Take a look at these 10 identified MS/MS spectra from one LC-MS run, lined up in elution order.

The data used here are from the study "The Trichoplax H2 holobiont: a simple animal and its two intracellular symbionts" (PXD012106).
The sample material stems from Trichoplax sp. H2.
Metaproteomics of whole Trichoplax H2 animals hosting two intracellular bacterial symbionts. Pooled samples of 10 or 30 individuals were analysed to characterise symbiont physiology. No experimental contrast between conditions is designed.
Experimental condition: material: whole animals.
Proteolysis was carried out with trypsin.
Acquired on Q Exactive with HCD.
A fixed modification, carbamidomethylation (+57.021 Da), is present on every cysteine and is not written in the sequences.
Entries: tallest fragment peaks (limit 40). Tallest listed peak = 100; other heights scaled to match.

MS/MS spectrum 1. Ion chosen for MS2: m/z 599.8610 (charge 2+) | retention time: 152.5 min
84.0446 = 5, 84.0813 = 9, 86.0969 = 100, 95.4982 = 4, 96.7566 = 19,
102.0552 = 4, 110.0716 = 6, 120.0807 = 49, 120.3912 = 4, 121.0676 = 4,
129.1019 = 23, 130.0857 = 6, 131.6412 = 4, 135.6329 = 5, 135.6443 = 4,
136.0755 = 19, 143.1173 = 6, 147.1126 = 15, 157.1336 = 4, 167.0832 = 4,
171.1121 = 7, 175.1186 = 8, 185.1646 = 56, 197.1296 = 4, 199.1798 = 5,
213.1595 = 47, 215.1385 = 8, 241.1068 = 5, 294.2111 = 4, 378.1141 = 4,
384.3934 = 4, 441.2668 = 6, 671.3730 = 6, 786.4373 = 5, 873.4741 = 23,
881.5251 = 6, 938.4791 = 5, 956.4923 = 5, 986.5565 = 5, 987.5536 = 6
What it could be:
#1 VLISNNGIAAVK (confidence 90%)
Formula: C53H95N15O16 | Theoretical neutral mass: 1197.7081 Da | Mass error: -0.6 ppm | Share of listed intensity explained: 60% | Protein match: Acetyl-CoA carboxylase (TRIADDRAFT_22916, B3RSH2) | Location: 20-31
Fragment annotation: K-NH3 immonium (84.0813), L/I immonium (86.0969), y1-H2O (129.1019), y1-NH3 (130.0857), int GI-CO (143.1173), y1 (147.1126), int GI (171.1121), a2 (185.1646), b2 (213.1595), y8 (786.4373), y9 (873.4741), y10 (986.5565), y10 M+1 (987.5536)

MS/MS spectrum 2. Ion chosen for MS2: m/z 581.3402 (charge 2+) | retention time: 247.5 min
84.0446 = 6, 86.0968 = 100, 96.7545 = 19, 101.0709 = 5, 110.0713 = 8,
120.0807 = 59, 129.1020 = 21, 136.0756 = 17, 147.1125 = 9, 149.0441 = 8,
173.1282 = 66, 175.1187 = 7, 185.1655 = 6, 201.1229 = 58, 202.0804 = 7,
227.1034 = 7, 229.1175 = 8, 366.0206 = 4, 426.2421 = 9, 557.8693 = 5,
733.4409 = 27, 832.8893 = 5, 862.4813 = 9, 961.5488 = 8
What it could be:
#1 SLVESVSSLIK (confidence 90%)
Formula: C51H92N12O18 | Theoretical neutral mass: 1160.6653 Da | Mass error: +0.5 ppm | Share of listed intensity explained: 65% | Protein match: FERM domain-containing protein (TRIADDRAFT_19795, B3RHY4) | Location: 2013-2023
Fragment annotation: E-H2O immonium (84.0446), L/I immonium (86.0968), y1-H2O (129.1020), y1 (147.1125), a2 (173.1282), b2 (201.1229), int VE (229.1175), y7 (733.4409), y8 (862.4813), y9 (961.5488)

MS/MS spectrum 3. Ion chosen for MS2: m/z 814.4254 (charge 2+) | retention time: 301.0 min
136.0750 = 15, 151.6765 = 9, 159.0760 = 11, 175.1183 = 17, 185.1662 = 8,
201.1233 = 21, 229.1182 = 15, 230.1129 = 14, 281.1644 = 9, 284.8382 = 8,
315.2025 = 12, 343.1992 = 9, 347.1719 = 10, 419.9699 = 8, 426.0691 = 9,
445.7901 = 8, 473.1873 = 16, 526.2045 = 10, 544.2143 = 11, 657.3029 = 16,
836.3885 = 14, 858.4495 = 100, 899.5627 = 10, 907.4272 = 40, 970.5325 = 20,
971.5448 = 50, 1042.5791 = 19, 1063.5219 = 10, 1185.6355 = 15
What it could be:
#1 DLEDLAIPLTDTSPK (confidence 90%)
Formula: C71H118N16O27 | Theoretical neutral mass: 1626.8352 Da | Mass error: +0.6 ppm | Share of listed intensity explained: 46% | Protein match: Alanine--tRNA ligase (TRIADDRAFT_23916, B3RVT0) | Location: 472-486
Fragment annotation: a2 (201.1233), b2 (229.1182), b4 (473.1873), b6 (657.3029), y8 (858.4495), y9 (971.5448), y10 (1042.5791)

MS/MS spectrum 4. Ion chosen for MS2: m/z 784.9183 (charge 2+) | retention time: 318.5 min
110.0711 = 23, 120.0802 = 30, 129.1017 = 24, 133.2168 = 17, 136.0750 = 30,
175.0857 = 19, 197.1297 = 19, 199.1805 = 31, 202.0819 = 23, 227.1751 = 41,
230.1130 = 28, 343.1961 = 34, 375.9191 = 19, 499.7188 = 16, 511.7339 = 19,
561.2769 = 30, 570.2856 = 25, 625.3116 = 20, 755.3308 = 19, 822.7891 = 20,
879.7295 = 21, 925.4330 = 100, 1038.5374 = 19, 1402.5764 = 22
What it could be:
#1 DGHSTVGTGIITQILG (confidence 90%)
Formula: C67H113N19O24 | Theoretical neutral mass: 1567.8206 Da | Mass error: +0.9 ppm | Share of listed intensity explained: 42% | Protein match: Elongation factor Tu (TRIADDRAFT_63365, B3S4D9) | Location: 394-409
Fragment annotation: H immonium (110.0711), int ITQ (343.1961), b12-H2O^2 (561.2769), b12^2 (570.2856), b13-H2O^2 (625.3116), b8 (755.3308), b10 (925.4330), b11 (1038.5374)

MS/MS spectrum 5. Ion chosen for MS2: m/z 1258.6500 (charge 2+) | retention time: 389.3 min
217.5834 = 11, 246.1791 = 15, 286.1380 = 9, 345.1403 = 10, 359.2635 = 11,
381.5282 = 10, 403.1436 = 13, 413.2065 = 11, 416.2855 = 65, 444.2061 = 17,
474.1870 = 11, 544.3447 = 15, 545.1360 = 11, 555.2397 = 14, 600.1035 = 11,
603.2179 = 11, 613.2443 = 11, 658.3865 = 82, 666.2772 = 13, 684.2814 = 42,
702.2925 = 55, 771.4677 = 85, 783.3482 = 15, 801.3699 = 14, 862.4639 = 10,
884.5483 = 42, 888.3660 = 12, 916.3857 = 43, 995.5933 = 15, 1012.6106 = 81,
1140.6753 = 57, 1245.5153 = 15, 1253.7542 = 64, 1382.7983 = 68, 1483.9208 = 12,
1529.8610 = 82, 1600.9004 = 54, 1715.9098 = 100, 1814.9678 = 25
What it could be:
#1 VAGTDEEVDAFELQQILNQGLVK (confidence 99%)
Formula: C110H178N28O39 | Theoretical neutral mass: 2515.2806 Da | Mass error: +1.9 ppm | Share of listed intensity explained: 86% | Protein match: Calpain-3 (TRIADDRAFT_63582, B3RJS5) | Location: 523-545
Fragment annotation: y2 (246.1791), int VDA (286.1380), int AGTD (345.1403), y3 (359.2635), int GTDE (403.1436), y4 (416.2855), b5 (444.2061), y5 (544.3447), b6-H2O (555.2397), y6 (658.3865), b7-H2O (684.2814), b7 (702.2925), y7 (771.4677), b8-H2O (783.3482), y8 (884.5483), b9 (916.3857), y9-NH3 (995.5933), y9 (1012.6106), y10 (1140.6753), b12-H2O (1245.5153), y11 (1253.7542), y12 (1382.7983), y13 (1529.8610), y14 (1600.9004), y15 (1715.9098)

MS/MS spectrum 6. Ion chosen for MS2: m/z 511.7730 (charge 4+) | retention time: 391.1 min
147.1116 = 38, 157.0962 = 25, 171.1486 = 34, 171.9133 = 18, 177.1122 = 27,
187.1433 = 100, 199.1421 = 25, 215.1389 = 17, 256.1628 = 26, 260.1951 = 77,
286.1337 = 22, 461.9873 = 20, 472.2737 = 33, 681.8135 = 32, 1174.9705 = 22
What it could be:
#1 GVVVTILDDGLEHSHPDIK (confidence 90%)
Formula: C90H146N24O30 | Theoretical neutral mass: 2043.0637 Da | Mass error: -0.4 ppm | Share of listed intensity explained: 79% | Protein match: P/Homo B domain-containing protein (TRIADDRAFT_22925, B3RSJ2) | Location: 168-186
Fragment annotation: y1 (147.1116), b2 (157.0962), int VV-CO (171.1486), int TI-CO (187.1433), int VV (199.1421), int TI (215.1389), b3 (256.1628), y2 (260.1951), y4 (472.2737), y12^2 (681.8135)

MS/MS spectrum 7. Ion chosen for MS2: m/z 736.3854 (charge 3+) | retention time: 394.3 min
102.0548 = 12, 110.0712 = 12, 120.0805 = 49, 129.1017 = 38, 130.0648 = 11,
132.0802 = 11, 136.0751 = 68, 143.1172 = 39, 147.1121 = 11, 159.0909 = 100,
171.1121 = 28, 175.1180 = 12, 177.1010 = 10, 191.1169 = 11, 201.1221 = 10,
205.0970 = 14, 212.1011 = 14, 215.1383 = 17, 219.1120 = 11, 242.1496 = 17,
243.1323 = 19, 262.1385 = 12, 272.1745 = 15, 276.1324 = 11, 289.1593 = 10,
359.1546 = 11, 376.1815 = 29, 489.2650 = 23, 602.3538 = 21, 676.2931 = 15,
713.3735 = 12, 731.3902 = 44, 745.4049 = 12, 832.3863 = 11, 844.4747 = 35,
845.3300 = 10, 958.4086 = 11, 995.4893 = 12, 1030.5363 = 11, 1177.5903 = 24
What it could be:
#1 GLAFIKDPDGYWIEILNDK (confidence 99%)
Formula: C104H155N23O30 | Theoretical neutral mass: 2206.1310 Da | Mass error: +1.5 ppm | Share of listed intensity explained: 75% | Protein match: lactoylglutathione lyase (TRIADDRAFT_63308, B3S0P6) | Location: 152-170
Fragment annotation: E immonium (102.0548), F immonium (120.0805), y1-H2O (129.1017), Y immonium (136.0751), a2 (143.1172), y1 (147.1121), W immonium (159.0909), b2 (171.1121), int AF-CO (191.1169), int IE-CO (215.1383), int AF (219.1120), b3 (242.1496), int IE (243.1323), y2 (262.1385), y3-NH3 (359.1546), y3 (376.1815), y4 (489.2650), y5 (602.3538), y6-H2O (713.3735), y6 (731.3902), y7 (844.4747), b11 (1177.5903)

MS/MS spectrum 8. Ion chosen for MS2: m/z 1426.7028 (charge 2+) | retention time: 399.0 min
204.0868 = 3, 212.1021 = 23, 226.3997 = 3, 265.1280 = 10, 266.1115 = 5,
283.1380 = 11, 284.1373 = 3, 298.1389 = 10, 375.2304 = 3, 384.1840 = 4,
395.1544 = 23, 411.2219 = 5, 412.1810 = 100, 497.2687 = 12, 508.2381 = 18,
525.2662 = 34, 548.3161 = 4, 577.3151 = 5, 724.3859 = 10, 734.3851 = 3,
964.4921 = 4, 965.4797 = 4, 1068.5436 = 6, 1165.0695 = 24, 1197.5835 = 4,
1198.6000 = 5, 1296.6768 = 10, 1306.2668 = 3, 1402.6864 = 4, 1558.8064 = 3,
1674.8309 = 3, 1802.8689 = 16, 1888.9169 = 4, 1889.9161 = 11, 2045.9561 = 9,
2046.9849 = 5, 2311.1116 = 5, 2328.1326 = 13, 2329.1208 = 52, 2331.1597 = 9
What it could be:
#1 NPAEIPWGVSGADYVVESTGVFTTLDK (confidence 90%)
Formula: C129H194N30O43 | Theoretical neutral mass: 2851.3916 Da | Mass error: -0.2 ppm | Share of listed intensity explained: 67% | Protein match: Glyceraldehyde-3-phosphate dehydrogenase (TRIADDRAFT_64020, B3RZS0) | Location: 79-105
Fragment annotation: b2 (212.1021), b3-H2O (265.1280), b3-NH3 (266.1115), b3 (283.1380), int PW (284.1373), int PAE (298.1389), y3 (375.2304), a4 (384.1840), b4-NH3 (395.1544), int PAEI (411.2219), b4 (412.1810), a5 (497.2687), b5-NH3 (508.2381), b5 (525.2662), y5 (577.3151), y6 (724.3859), b9 (964.4921), y10 (1068.5436), y11 (1197.5835), y12 (1296.6768), y14 (1558.8064), y18 (1888.9169), y22-NH3 (2311.1116), y22 (2328.1326)

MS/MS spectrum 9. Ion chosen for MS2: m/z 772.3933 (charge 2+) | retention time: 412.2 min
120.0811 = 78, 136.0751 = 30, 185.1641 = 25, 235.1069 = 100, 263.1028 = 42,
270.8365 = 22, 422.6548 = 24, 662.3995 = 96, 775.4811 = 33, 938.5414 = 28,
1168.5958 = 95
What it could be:
#1 DFLDDYIFLAVGR (confidence 90%)
Formula: C73H106N16O21 | Theoretical neutral mass: 1542.7718 Da | Mass error: +0.1 ppm | Share of listed intensity explained: 88% | Protein match: RNA helicase (TRIADDRAFT_33552, B3SCV4) | Location: 317-329
Fragment annotation: F immonium (120.0811), Y immonium (136.0751), a2 (235.1069), b2 (263.1028), y6 (662.3995), y7 (775.4811), y8 (938.5414), y10 (1168.5958)

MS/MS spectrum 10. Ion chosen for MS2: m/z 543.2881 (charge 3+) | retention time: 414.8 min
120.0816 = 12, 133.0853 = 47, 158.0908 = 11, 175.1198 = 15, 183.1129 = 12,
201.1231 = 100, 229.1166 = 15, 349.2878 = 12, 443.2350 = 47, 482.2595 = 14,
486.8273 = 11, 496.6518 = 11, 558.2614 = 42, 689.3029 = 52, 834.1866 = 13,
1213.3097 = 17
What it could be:
#1 DLASIILNVMDGNPR (confidence 90%)
Formula: C69H118N20O23S | Theoretical neutral mass: 1626.8399 Da | Mass error: +1.6 ppm | Share of listed intensity explained: 69% | Protein match: Adenylate kinase 7 (TRIADDRAFT_52831, B3RKN2) | Location: 236-250
Fragment annotation: y1-NH3 (158.0908), y1 (175.1198), a2 (201.1231), b2 (229.1166), y4 (443.2350), b5-H2O (482.2595), y5 (558.2614), y6 (689.3029)